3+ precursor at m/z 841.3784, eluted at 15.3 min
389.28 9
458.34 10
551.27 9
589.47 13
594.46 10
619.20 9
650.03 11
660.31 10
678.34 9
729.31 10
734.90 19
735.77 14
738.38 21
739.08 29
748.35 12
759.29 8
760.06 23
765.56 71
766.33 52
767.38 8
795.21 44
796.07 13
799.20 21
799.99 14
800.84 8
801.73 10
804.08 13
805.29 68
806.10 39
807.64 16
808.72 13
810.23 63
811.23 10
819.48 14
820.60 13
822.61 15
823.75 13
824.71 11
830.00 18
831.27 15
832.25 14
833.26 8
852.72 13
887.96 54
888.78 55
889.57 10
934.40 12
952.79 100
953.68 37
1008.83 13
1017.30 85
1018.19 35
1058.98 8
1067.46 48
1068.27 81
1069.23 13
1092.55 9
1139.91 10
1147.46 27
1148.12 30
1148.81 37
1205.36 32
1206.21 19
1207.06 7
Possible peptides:
1) IDC[Carbamidomethyl]TEEADLC[Carbamidomethyl]QSHGVEGYPTLK: 0.99
Mods: carbamidomethylation on C3 and carbamidomethylation on C10
Calculated mass: 2521.1101 Da
Intensity explained: 38%
Protein match: Protein disulfide-isomerase (LEL_03524, A0A162KUP8)
Ion assignments: y4 458.34; y6 +GY 678.34; y11^2 594.46; y13^2 +C[Carbamidomethyl]Q 738.38; y14^2 +L 795.21; y15^2 +D 852.72; y16^2 +A 887.96; y17^2 +E 952.79; y18^2 +E 1017.30; y19^2 +T 1067.46; y20^2 +C[Carbamidomethyl] 1147.46; y20^3 765.56; y21^2 +D 1205.36; b3 +IDC[Carbamidomethyl] 389.28; b5 +TE 619.20; b6 +E 748.35; b7 +A 819.48; b8 +D 934.40

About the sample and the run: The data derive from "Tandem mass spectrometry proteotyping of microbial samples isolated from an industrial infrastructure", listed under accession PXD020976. The protease used was trypsin. Data were collected on LTQ Orbitrap. Low-resolution MS/MS; allow 0.5 m/z on fragment masses.